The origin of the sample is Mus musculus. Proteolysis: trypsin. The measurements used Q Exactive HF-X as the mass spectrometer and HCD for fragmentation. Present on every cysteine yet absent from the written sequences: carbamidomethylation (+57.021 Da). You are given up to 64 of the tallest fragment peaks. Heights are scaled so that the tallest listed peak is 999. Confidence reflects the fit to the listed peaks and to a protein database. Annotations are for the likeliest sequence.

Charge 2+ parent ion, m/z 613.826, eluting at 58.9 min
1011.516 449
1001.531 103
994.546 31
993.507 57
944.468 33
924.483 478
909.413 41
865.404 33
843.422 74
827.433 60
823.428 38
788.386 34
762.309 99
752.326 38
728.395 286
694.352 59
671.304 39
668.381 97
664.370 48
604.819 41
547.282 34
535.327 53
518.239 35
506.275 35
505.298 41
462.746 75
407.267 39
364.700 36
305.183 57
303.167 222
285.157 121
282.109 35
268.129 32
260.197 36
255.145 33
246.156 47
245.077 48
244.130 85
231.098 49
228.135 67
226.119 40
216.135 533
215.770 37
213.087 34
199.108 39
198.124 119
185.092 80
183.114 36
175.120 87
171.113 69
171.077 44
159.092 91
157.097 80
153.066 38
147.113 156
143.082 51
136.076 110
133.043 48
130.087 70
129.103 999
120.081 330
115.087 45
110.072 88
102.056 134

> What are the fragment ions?
immonium E 102.056; immonium F 120.081; y1-H2O 129.103; y1-NH3 130.087; immonium Y 136.076; y1 147.113; int SP-CO 157.097; int SP 185.092; b2-H2O 198.124; b2-NH3 199.108; b2 216.135; y2 260.197; b3-H2O 285.157; b3 303.167; y3 407.267; y7++ 462.746; y4 535.327; parent-H2O++ 604.819; y5 664.370; y6 827.433; y7 924.483; y8-H2O 993.507; y8 1011.516

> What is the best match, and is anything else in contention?
SKSPYEQFLK 0.99

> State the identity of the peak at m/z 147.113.
m/z 147.113 is assigned as y1, that is, the last residue (K), charge 1+.

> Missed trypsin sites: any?
The enzyme failed to cut after K2, giving a count of 1.

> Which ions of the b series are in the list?
b2 and b3.